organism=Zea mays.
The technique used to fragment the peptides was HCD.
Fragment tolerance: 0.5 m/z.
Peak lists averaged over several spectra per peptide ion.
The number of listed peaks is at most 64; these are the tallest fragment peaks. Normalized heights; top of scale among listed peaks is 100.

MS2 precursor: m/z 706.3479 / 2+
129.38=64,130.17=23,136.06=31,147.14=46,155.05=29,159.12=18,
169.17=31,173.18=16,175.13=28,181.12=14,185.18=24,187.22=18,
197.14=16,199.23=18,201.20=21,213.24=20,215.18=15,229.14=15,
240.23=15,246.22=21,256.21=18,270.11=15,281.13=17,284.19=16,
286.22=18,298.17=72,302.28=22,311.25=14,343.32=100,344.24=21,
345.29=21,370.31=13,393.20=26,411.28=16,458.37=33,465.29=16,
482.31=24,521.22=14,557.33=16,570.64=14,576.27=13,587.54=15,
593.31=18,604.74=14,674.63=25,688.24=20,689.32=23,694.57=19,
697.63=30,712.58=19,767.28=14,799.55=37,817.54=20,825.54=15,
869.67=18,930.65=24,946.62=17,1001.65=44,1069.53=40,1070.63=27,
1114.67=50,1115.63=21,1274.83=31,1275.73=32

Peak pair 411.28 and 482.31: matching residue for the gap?
Subtraction gives 71.03, which matches the residue mass of alanine (A) (71.04).

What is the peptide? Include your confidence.
HC[Carbamidomethyl]LATELEDPVK, probability 99%

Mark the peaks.
147.14 y1
246.22 y2
343.32 y3
458.37 y4
930.65 y8
1001.65 y9
1114.67 y10
1274.83 y11
298.17 b2
411.28 b3
482.31 b4
825.54 b7
1069.53 b9
393.20 b3-H2O
270.11 a2
697.63 p-H2O²⁺
1070.63 b9 isotope
1115.63 y10 isotope

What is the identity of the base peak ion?
At m/z 343.32: y3, corresponding to the last 3 residues (PVK), charge 1+.

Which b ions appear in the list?
b2, b3, b4, b7 and b9.

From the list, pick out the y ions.
y1, y2, y3, y4, y8, y9, y10 and y11.